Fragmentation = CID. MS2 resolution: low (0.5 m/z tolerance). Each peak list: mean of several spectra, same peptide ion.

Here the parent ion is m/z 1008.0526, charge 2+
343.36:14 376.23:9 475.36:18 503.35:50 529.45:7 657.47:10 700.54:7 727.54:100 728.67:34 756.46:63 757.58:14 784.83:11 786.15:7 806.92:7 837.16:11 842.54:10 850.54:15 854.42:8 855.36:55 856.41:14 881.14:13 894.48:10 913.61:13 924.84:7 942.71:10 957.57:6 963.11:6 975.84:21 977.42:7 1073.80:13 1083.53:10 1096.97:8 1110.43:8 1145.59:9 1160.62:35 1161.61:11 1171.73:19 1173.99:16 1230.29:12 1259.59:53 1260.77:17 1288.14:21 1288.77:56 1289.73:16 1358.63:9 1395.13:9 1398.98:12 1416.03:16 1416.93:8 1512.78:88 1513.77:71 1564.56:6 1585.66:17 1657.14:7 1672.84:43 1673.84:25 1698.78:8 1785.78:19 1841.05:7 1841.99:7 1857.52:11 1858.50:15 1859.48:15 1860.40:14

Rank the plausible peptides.
1) [+229.1629]-LC[+57.0215]PGVVSC[+57.0215]ADILAIAAR: firm

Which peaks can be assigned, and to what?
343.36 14 b1
376.23 9 none
475.36 18 a2
503.35 50 b2
529.45 7 none
657.47 10 b4
700.54 7 none
727.54 100 y7
728.67 34 y7 M+1
756.46 63 b5
757.58 14 b5 M+1
784.83 11 none
786.15 7 none
806.92 7 none
837.16 11 y16^2
842.54 10 y8
850.54 15 none
854.42 8 none
855.36 55 b6
856.41 14 b6 M+1
881.14 13 none
894.48 10 none
913.61 13 y9
924.84 7 none
942.71 10 b7
957.57 6 none
963.11 6 none
975.84 21 none
977.42 7 none
1073.80 13 y10
1083.53 10 none
1096.97 8 none
1110.43 8 none
1145.59 9 a9
1160.62 35 y11
1161.61 11 y11 M+1
1171.73 19 none
1173.99 16 none
1230.29 12 none
1259.59 53 y12
1260.77 17 y12 M+1
1288.14 21 none
1288.77 56 b10
1289.73 16 b10 M+1
1358.63 9 y13
1395.13 9 none
1398.98 12 none
1416.03 16 none
1416.93 8 none
1512.78 88 y15
1513.77 71 y15 M+1
1564.56 6 none
1585.66 17 b13
1657.14 7 none
1672.84 43 y16
1673.84 25 y16 M+1
1698.78 8 b14
1785.78 19 none
1841.05 7 b16
1841.99 7 b16 M+1
1857.52 11 none
1858.50 15 none
1859.48 15 none
1860.40 14 none

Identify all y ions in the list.
y7, y8, y9, y10, y11, y12, y13, y15 and y16.

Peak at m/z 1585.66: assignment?
m/z: 1585.66 | Ion: b13 | Description: the first 13 residues (LCPGVVSCADILA), charge 1+